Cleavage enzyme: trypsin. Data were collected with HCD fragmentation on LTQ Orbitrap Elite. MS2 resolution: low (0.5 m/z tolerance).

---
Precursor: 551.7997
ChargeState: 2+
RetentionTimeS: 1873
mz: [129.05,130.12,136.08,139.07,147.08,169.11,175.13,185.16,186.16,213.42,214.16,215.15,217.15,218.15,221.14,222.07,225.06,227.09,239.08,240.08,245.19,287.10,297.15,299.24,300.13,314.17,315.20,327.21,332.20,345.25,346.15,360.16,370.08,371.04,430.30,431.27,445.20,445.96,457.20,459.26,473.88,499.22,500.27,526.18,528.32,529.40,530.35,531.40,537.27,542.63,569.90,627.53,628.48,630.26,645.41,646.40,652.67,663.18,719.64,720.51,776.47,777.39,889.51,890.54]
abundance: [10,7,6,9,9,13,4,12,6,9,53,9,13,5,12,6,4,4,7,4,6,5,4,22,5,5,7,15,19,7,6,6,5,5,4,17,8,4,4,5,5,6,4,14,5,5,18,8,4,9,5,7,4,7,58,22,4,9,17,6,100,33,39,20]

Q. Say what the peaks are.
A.
129.05  y_1-18
147.08  y_1
214.16  b_3
218.15  y_2
299.24  a_4
315.20  y_3-17
327.21  b_4
332.20  y_3
430.30  a_5
431.27  y_4
530.35  y_5
531.40  y_5 iso1
542.63  precursor-18^2
645.41  y_6
646.40  y_6 iso1
776.47  y_7
777.39  y_7 iso1
889.51  y_8
890.54  y_8 iso1

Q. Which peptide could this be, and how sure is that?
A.
  GGVIMDVVNAK, 0.99

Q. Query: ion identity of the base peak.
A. The ion y_7 accounts for m/z 776.47: the last 7 residues (MDVVNAK), charge 1+.